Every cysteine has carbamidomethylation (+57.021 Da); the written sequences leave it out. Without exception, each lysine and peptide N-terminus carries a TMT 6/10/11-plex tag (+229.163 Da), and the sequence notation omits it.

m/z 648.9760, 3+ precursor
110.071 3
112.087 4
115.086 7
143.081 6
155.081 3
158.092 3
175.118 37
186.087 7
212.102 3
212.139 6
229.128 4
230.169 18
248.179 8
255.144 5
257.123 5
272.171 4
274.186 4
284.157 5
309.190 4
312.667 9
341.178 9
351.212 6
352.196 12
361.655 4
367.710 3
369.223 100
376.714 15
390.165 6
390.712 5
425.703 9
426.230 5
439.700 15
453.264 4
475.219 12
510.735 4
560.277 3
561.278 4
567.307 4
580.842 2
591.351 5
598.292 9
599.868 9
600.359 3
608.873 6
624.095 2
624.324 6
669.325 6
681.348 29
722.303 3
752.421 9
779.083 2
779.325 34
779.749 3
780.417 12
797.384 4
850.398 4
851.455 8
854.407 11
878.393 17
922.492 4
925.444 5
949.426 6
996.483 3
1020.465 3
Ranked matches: {"GPS(ph)GGGGVAAAGGAAGGDPPR": "very strong"}
Modified residues: phosphorylation on S3; Molecular formula: C74[13C]4H127N25[15N]O30P; Calculated monoisotopic mass: 1943.9054 Da; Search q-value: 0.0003; Precursor neutral mass: 1943.906 Da
Fragment ions:
110.071 3 n/a
112.087 4 immonium R-NH3
115.086 7 internal-AA-CO
143.081 6 internal-AA
155.081 3 n/a
158.092 3 y1-NH3
175.118 37 y1
186.087 7 internal-AGG
212.102 3 n/a
212.139 6 n/a
229.128 4 n/a
230.169 18 whole tag
248.179 8 n/a
255.144 5 y2-NH3
257.123 5 internal-AAGG
272.171 4 y2
274.186 4 n/a
284.157 5 n/a
309.190 4 n/a
312.667 9 n/a
341.178 9 n/a
351.212 6 y3-H2O
352.196 12 y3-NH3
361.655 4 n/a
367.710 3 n/a
369.223 100 y3
376.714 15 n/a
390.165 6 n/a
390.712 5 n/a
425.703 9 n/a
426.230 5 n/a
439.700 15 n/a
453.264 4 b3-H3PO4
475.219 12 n/a
510.735 4 n/a
560.277 3 n/a
561.278 4 n/a
567.307 4 b5-H3PO4
580.842 2 n/a
591.351 5 n/a
598.292 9 y6
599.868 9 n/a
600.359 3 n/a
608.873 6 n/a
624.095 2 n/a
624.324 6 b6-H3PO4
669.325 6 y7
681.348 29 b7-H3PO4
722.303 3 b6
752.421 9 n/a
779.083 2 n/a
779.325 34 b7
779.749 3 n/a
780.417 12 b8-H3PO4
797.384 4 y9
850.398 4 a8
851.455 8 b9-H3PO4
854.407 11 y10
878.393 17 b8
922.492 4 b10-H3PO4
925.444 5 y11
949.426 6 b9
996.483 3 y12
1020.465 3 b10

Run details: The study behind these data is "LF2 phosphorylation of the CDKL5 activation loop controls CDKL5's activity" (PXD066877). The sample analysed here came from Chlamydomonas reinhardtii. The sample: method: TMT 6-plex, Q Exactive Plus. The enzyme used for digestion was trypsin. Tandem mass spectra were obtained by HCD.